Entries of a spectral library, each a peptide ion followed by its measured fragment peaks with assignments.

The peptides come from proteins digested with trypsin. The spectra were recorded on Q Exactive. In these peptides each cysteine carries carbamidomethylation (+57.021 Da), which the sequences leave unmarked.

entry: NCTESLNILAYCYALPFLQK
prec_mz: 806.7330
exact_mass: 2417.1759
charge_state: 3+
mass: [182.129, 183.113, 200.140, 217.134, 228.135, 235.108, 242.150, 244.166, 245.129, 257.161, 258.145, 275.081, 275.172, 296.107, 300.138, 323.209, 324.102, 324.193, 341.218, 358.213, 385.228, 385.879, 388.257, 395.139, 413.223, 436.293, 437.277, 470.336, 473.283, 486.271, 487.163, 526.307, 599.357, 609.338, 614.367, 632.378, 639.390, 689.371, 712.438, 722.421, 745.462, 777.420, 802.453, 816.500, 819.332, 882.549, 908.504, 915.393, 932.416, 933.508, 979.565, 995.632, 1047.506, 1080.574, 1139.591, 1151.615, 1158.697, 1271.768, 1302.655, 1373.687, 1385.866, 1543.502, 2270.625, 2419.409]
h: [4, 9, 22, 6, 17, 5, 6, 10, 13, 4, 7, 8, 8, 5, 8, 7, 9, 8, 20, 13, 3, 7, 9, 14, 20, 6, 9, 4, 5, 12, 4, 31, 6, 6, 5, 100, 22, 9, 4, 13, 23, 4, 12, 16, 35, 28, 15, 9, 34, 3, 26, 13, 6, 4, 17, 4, 16, 7, 9, 6, 4, 23, 4, 3]
ion: [null, null, null, null, null, null, null, null, null, "y2-H2O", "y2-NH3", "b2", "y2", null, null, null, null, null, null, "int. LPF", null, null, "y3", "int. AYC", null, null, null, null, null, "int. PFLQ", "b4-H2O", null, null, null, null, "y5", null, null, null, null, "y6", null, null, "y7", "b7", null, null, "b8-NH3", "b8", null, "y8", null, null, null, "y9", null, null, null, "y10", "y11", null, null, null, null]
ID confidence: high, 99%